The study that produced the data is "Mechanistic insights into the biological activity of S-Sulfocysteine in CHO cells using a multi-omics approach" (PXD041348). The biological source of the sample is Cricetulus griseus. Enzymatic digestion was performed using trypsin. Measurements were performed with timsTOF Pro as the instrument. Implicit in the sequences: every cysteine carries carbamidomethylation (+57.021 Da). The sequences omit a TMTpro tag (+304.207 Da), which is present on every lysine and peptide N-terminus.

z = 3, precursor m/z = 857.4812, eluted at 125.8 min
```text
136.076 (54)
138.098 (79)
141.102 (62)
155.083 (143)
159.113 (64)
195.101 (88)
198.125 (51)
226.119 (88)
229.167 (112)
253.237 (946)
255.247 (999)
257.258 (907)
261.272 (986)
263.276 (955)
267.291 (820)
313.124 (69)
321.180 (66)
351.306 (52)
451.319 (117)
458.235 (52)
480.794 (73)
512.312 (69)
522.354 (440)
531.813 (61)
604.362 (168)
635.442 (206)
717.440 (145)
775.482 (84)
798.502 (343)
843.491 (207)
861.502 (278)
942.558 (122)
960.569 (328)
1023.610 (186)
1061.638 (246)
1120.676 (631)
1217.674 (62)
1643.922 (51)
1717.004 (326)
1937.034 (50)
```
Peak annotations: 451.32: y1, 522.35: y2, 635.44: y3, 798.50: y4, 1023.61: y6, 512.31: y6^2, 1120.68: y7, 604.36: b3, 717.44: b4, 861.50: b6, 960.57: b7, 843.49: b6-H2O, 942.56: b7-H2O, 1217.67: b10-H2O, 136.08: Imm-Y
Sequences that fit:
#1 IADIGSVTSSASGPPQYIAK, probability 99%
Mods: only the fixed ones
Calculated monoisotopic mass: 2569.4249 Da
Mass error: -1.2 ppm
Explained intensity: 31%
Backbone bonds with an ion: 10 of 19
Specificity: one end was not made by the enzyme
Order not fixed by the main ion series: I1-D3, G5-S6, T8-G13, P15-Q16